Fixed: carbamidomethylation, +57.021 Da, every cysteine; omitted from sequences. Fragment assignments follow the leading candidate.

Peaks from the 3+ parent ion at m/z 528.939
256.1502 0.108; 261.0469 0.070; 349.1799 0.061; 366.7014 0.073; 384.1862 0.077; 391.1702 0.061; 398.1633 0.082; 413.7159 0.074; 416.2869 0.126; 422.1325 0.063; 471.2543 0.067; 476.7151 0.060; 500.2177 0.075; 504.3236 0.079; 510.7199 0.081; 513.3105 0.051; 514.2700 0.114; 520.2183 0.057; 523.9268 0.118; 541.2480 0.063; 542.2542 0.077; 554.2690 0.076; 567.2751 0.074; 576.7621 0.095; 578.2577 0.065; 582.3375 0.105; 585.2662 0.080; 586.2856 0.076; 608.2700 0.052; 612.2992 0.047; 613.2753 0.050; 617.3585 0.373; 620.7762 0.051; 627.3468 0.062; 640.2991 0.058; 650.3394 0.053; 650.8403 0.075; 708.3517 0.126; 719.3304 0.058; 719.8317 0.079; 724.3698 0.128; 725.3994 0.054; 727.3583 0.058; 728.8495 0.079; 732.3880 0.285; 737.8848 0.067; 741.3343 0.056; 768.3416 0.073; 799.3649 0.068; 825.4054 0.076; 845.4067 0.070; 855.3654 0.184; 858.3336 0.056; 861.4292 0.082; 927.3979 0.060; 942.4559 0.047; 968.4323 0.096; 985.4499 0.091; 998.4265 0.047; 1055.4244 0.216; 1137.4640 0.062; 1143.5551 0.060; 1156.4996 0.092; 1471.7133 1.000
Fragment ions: 416.2869: y4, 617.3585: y6, 732.3880: y7, 366.7014: y7²⁺, 861.4292: y8, 1143.5551: y11, 650.3394: y12²⁺, 1471.7133: y14, 724.3698: b7, 968.4323: b9, 585.2662: b11²⁺, 727.3583: y14-H2O²⁺, 650.8403: y12²⁺ M+1
Match: LGDRPANEDNSVVAK
Certainty: very high
Other possibilities: none close
Mods: none
Elemental formula: C65H109N21O25
Monoisotopic mass: 1583.7903 Da
Bond coverage: 7 of 14
Residues whose order the peaks leave open: G2-D3, P5-N7, N10-S11, V12-K15

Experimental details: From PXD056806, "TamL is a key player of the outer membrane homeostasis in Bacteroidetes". The biological source of the sample is Flavobacterium johnsoniae. The sample was digested using trypsin. These spectra were measured on timsTOF Pro.